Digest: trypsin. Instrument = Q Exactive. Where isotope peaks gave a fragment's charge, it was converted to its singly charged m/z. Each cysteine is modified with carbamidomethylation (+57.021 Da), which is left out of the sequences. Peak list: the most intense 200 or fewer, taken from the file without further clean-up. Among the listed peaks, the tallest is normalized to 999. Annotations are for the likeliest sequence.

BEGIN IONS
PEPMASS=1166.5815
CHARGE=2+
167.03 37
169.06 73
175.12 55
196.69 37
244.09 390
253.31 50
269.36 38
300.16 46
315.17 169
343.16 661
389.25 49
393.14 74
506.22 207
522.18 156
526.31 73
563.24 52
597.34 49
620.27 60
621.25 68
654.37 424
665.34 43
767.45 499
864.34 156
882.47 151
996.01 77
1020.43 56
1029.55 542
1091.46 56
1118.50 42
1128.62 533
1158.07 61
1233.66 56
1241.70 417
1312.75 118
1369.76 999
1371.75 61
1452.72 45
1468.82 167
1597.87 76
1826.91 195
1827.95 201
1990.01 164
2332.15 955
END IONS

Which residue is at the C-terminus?
R = arginine.

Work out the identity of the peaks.
169.06: b2-18
175.12: y1
244.09: b3
315.17: a4
343.16: b4
389.25: y3
393.14: internal YGGD
506.22: b5
526.31: y4
563.24: b6
597.34: y5
620.27: b7
654.37: y6
767.45: y7
864.34: b9
882.47: y8
1020.43: b11
1029.55: y9
1091.46: b12
1128.62: y10
1158.07: p-17(2+)
1241.70: y11
1312.75: y12
1369.76: y13
1468.82: y14
1597.87: y15
1826.91: y18
1990.01: y19
2332.15: p

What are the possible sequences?
[Acetyl]-SGGVYGGDEVGAIVFDIGAHTIR [99%]

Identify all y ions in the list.
y1, y3, y4, y5, y6, y7, y8, y9, y10, y11, y12, y13, y14, y15, y18 and y19.

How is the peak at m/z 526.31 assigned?
For m/z 526.31, the assignment is y4: the last 4 residues (HTIR), charge 1+.

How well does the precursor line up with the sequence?
The theoretical m/z is 1166.5820, which gives an error of -0.5 ppm.